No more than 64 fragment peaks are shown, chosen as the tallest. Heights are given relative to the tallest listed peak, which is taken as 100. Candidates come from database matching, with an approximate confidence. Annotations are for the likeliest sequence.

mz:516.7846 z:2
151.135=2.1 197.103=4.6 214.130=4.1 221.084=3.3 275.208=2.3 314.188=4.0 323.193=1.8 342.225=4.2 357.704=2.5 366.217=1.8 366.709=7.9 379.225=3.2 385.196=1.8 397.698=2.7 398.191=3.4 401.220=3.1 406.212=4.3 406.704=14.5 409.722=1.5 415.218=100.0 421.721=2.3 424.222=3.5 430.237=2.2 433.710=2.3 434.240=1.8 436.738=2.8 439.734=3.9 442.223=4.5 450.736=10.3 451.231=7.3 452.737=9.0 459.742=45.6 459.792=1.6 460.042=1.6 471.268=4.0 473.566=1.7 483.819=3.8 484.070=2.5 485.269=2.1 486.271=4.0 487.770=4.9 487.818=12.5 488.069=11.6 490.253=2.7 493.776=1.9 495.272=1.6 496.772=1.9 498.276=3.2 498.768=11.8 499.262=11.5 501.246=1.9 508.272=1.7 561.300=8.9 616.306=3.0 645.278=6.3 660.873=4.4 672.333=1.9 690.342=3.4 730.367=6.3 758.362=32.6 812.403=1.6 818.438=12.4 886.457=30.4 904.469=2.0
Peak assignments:
275.208 y2 +KK
214.130 b2 +GR
385.196 b4 +NG
645.278 b6 +EM
758.362 b7 +I
886.457 b8 +K
401.220 y7-H2O 2+
197.103 b2-NH3
730.367 a7
508.272 precursor-NH3 2+
First choice: GRNGEMIKK
Est. probability: 0.99
Other possibilities: nothing close
Molecular formula: C42H77N15O13S; Monoisotopic mass: 1031.5546 Da; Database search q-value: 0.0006; Residues the ladder does not order: G1-R2, N3-G4, E5-M6

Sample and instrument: Taxon: Homo sapiens. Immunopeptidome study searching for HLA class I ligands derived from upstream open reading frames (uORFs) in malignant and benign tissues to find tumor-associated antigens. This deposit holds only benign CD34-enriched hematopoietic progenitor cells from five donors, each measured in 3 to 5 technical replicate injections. Recorded for this sample: material: CD34-enriched hematopoietic progenitor cells from mobilized blood; clinical group: benign (no hematological malignancy); extract: HLA class I peptides (W6/32 immunoaffinity); method: nano-LC-MS/MS, Orbitrap Fusion Lumos, CID, positive. No digest: the peptides were measured without adding a protease. For these spectra the fragmentation method was CID.